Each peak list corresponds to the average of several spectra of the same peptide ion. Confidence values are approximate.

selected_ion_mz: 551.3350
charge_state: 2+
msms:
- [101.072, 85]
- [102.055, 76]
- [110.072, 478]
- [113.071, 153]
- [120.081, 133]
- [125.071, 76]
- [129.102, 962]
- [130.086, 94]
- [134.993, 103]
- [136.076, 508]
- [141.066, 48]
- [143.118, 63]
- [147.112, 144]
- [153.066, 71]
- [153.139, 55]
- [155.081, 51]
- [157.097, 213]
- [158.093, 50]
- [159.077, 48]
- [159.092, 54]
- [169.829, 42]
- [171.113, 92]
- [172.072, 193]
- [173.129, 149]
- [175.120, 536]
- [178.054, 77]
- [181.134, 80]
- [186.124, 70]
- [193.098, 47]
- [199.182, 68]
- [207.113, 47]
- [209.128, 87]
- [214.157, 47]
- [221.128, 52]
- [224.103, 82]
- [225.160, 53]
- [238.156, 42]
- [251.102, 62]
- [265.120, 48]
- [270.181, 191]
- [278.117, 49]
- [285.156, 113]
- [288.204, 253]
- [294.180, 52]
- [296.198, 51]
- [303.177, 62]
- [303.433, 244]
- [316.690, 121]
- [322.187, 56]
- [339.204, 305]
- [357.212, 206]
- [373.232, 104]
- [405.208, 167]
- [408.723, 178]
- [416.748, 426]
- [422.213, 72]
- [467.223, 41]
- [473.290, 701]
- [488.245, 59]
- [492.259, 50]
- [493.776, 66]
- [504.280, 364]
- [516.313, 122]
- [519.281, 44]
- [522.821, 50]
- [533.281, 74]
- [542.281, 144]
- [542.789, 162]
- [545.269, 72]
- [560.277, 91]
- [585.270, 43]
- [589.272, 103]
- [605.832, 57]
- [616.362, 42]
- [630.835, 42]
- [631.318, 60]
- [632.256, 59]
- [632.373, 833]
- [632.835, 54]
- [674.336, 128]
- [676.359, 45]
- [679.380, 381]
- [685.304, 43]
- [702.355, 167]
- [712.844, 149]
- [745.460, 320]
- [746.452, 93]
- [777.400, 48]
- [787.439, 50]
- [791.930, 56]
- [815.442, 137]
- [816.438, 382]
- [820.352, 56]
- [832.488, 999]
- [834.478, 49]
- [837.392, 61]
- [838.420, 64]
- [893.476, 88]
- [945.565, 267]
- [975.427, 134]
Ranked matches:
1. GVISIKVTER: 0.99
Modifications: none
Molecular formula: C48H88N14O15
Theoretical neutral mass: 1100.6554 Da
Matched intensity: 46%
Peak labels: imm E at 102.06; a2 at 129.10; b2 at 157.10; y1-17 at 158.09; y1 at 175.12; b3 at 270.18; y5^2 at 316.69; b4-18 at 339.20; b4 at 357.21; y6^2 at 373.23; y3 at 405.21; y7^2 at 416.75; y8^2 at 473.29; y4 at 504.28; y9^2 at 522.82; y5 at 632.37; y6 at 745.46; y6+i at 746.45; y7 at 832.49; y8 at 945.57

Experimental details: This sample is of Escherichia coli origin. Spectra were acquired by HCD fragmentation.